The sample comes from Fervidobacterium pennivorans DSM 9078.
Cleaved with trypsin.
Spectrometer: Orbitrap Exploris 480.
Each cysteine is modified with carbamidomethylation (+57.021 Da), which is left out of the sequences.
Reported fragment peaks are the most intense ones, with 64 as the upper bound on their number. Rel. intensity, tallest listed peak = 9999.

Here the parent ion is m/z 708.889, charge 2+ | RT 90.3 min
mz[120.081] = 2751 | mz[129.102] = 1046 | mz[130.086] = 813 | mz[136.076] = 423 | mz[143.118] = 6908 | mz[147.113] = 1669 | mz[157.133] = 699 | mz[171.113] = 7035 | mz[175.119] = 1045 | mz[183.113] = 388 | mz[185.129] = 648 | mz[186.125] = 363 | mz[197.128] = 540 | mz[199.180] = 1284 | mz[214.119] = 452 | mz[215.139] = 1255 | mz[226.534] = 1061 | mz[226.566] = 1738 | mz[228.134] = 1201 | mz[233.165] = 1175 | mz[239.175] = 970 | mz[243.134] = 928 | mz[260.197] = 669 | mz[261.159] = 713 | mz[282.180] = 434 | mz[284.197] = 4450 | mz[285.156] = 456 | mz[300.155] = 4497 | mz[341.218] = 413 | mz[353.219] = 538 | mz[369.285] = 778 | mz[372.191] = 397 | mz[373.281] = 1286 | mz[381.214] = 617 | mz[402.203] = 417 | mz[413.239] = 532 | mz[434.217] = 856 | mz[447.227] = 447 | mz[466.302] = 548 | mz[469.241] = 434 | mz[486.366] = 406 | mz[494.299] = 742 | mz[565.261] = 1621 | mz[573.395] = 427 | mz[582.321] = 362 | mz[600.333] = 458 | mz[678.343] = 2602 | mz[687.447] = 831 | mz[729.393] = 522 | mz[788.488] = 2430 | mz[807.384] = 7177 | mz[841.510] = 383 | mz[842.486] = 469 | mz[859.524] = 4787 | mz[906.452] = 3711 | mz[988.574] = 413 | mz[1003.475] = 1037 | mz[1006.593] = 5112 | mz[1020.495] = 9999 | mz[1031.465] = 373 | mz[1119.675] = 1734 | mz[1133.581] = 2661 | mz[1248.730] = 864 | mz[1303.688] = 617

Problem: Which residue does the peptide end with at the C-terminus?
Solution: Arginine, written R.

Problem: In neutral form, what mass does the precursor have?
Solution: The expression (m/z − 1.00728) × 2 evaluates to 1415.763 Da.

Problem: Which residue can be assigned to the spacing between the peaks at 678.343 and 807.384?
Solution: Gap: 129.041 | Match: glutamate (E) | Residue mass: 129.043

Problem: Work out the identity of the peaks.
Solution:
m/z 175.119: y1 +R
m/z 434.217: y3 +CV
m/z 565.261: y4 +M
m/z 678.343: y5 +L
m/z 807.384: y6 +E
m/z 906.452: y7 +V
m/z 1020.495: y8 +N
m/z 1133.581: y9 +I
m/z 1303.688: y11 +GL
m/z 171.113: b2 +LG
m/z 284.197: b3 +L
m/z 1003.475: y8-NH3
m/z 494.299: b5-NH3
m/z 143.118: a2
m/z 186.125: NV-CO internal
m/z 214.119: NV internal
m/z 215.139: EL-CO internal
m/z 228.134: IN internal
m/z 243.134: EL internal
m/z 341.218: LIN internal

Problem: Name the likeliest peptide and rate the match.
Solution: LGLINVELMCVR 99%

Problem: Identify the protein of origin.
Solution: Ribosomal RNA small subunit methyltransferase G (rsmG, H9UF05), residues 93 to 104.